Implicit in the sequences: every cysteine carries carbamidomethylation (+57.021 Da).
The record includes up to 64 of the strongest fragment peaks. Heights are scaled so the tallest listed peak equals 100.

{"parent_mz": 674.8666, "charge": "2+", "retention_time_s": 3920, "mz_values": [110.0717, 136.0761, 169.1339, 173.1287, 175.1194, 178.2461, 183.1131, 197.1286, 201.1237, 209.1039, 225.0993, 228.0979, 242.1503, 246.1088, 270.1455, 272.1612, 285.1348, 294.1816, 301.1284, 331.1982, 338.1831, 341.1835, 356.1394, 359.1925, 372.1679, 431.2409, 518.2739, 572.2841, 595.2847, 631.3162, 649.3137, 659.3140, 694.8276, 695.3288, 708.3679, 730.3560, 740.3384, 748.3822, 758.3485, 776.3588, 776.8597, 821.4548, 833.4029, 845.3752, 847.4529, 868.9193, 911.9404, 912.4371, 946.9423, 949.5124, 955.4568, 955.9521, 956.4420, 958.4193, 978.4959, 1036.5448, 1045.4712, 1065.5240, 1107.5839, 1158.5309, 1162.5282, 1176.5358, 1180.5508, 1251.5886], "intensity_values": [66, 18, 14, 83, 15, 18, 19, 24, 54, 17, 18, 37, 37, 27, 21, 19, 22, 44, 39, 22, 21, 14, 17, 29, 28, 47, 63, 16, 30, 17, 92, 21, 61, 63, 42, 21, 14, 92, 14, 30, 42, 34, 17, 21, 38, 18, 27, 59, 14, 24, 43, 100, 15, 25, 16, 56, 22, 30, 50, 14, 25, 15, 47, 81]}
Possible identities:
1. AAVASQLLQEYR (prob. 0.90)
Mods: none; Chemical formula: C59H97N17O19; Matched intensity: 15%; Cleavages seen: 8 of 11; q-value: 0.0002; Precursor neutral mass: 1347.719 Da; Cleavage: one end was not made by the enzyme; Order not fixed by the main ion series: A1-V3, Q9-E10
Matched peaks:
ion	m/z
y1 +R	175.1194
y2 +Y	338.1831
y4 +QE	595.2847
y5 +L	708.3679
y6 +L	821.4548
y7 +Q	949.5124
y8 +S	1036.5448
y9 +A	1107.5839
b3 +AAV	242.1503
immonium Y	136.0761

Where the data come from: The sample material stems from Moorella thermoacetica ATCC 39073. Conditions of this sample: strain: ATCC 39073. Protease used: trypsin. The mass spectrometer used was Orbitrap Fusion Lumos, with HCD as the fragmentation method.